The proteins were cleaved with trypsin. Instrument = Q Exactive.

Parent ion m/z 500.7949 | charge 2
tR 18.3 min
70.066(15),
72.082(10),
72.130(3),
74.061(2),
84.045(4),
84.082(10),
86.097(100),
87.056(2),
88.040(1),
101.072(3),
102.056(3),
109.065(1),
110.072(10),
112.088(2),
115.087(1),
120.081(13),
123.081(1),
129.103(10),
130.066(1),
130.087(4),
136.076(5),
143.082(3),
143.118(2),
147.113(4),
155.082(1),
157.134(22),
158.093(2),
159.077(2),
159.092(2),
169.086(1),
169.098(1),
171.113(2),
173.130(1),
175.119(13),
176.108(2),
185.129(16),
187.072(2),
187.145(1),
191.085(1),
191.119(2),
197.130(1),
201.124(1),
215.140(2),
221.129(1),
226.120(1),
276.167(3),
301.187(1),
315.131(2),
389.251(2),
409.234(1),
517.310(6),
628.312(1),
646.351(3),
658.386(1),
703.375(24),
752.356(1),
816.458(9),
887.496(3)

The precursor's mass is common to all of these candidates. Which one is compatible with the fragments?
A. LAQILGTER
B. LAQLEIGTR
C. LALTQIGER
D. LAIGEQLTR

Answer D: LAIGEQLTR.

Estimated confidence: very strong, 99%
Peak identities: 74.061 = immonium T; 84.045 = immonium E-H2O; 86.097 = immonium L/I; 101.072 = immonium Q; 102.056 = immonium E; 112.088 = immonium R-NH3; 143.118 = int. IG-CO; 157.134 = a(2); 158.093 = y(1)-NH3; 159.077 = int. GE-CO; 171.113 = int. IG; 175.119 = y(1); 185.129 = b(2); 187.072 = int. GE; 187.145 = int. LT-CO; 197.130 = int. LT-H2O; 215.140 = int. LT; 276.167 = y(2); 315.131 = int. GEQ; 389.251 = y(3); 517.310 = y(4); 646.351 = y(5); 703.375 = y(6); 816.458 = y(7); 887.496 = y(8)